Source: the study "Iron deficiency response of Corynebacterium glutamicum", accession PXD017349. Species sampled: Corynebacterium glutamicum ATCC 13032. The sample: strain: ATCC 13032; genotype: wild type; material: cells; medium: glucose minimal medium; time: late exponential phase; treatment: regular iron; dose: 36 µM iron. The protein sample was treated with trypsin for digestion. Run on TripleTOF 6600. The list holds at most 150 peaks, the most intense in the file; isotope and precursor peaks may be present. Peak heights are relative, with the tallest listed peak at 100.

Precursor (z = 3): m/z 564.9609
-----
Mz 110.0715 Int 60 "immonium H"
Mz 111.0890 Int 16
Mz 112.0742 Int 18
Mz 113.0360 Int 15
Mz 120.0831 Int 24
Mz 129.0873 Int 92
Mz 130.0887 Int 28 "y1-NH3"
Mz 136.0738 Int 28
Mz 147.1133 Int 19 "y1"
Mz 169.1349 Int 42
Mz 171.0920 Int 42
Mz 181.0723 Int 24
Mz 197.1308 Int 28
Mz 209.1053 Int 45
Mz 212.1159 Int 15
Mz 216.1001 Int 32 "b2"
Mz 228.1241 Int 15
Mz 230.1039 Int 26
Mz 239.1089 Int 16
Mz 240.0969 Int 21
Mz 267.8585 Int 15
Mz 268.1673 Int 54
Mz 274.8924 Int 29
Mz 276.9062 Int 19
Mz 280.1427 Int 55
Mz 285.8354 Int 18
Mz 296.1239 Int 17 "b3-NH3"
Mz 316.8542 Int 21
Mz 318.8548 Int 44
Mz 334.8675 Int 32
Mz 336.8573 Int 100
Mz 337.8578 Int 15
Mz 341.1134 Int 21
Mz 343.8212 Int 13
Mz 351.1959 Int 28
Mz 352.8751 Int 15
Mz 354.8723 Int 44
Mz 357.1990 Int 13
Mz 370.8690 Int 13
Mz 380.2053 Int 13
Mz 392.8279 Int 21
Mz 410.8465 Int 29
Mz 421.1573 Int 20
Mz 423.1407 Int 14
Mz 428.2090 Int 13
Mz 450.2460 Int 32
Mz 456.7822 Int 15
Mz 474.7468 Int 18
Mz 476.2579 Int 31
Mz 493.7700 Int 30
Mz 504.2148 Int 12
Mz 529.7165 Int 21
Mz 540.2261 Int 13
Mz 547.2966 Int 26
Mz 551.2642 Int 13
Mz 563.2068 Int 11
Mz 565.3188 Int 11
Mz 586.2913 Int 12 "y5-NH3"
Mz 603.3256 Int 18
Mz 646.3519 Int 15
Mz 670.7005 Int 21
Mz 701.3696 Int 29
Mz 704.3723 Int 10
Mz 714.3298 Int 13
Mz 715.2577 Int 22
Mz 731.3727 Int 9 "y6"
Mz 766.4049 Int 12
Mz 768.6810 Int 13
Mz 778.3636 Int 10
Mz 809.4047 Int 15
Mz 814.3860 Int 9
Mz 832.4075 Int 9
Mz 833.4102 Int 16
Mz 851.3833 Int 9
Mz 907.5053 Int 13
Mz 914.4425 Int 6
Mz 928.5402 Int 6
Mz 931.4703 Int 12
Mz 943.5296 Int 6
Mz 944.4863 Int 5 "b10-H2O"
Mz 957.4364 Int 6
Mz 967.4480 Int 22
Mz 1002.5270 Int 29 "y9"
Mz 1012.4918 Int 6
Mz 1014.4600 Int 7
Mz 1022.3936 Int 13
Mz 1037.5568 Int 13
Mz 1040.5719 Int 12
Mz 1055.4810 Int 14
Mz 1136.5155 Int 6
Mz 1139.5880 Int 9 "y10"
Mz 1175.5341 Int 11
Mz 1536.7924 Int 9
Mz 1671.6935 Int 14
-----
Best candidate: TNPVAAHAVTQQDNVK - 90%
Modifications: none | Elemental formula: C71H117N23O25 | Bond coverage: 5 of 15 | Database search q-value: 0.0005 | Protein's organism: Corynebacterium glutamicum | Neutral mass: 1691.861 Da